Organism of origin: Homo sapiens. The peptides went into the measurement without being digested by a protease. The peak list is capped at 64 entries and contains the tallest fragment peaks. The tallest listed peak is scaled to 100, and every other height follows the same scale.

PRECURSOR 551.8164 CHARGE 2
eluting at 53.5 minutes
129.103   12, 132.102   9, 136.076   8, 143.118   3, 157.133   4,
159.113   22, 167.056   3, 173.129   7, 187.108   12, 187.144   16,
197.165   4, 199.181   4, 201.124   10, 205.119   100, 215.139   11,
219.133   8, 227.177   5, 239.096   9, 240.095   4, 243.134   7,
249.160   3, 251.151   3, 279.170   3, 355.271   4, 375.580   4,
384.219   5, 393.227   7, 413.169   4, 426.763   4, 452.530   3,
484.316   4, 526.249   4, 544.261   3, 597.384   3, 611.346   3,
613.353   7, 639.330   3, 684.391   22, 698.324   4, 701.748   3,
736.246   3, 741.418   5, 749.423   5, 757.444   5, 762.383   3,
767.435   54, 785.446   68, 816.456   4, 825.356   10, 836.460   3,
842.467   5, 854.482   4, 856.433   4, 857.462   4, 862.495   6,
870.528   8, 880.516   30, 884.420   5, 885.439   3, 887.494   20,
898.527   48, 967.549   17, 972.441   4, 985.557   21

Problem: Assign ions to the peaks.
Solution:
y(2) +SV: 205.119
b(3) +KLL: 355.271
b(4) +E: 484.316
b(5) +E: 613.353
b(6) +A: 684.391
b(7) +T: 785.446
b(7)(2+): 393.227
b(8) +I: 898.527
b(9) +S: 985.557
y(2)-18: 187.108
b(7)-18: 767.435
b(7)-18(2+): 384.219
b(8)-18: 880.516
b(9)-18: 967.549
a(7): 757.444
a(8): 870.528
internal IS-28: 173.129
internal TI-28: 187.144
internal LL-28: 199.181
internal IS: 201.124
internal TI: 215.139
internal LL: 227.177
internal LE: 243.134

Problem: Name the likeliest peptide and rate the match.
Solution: KLLEEATISV [near certain, 99%]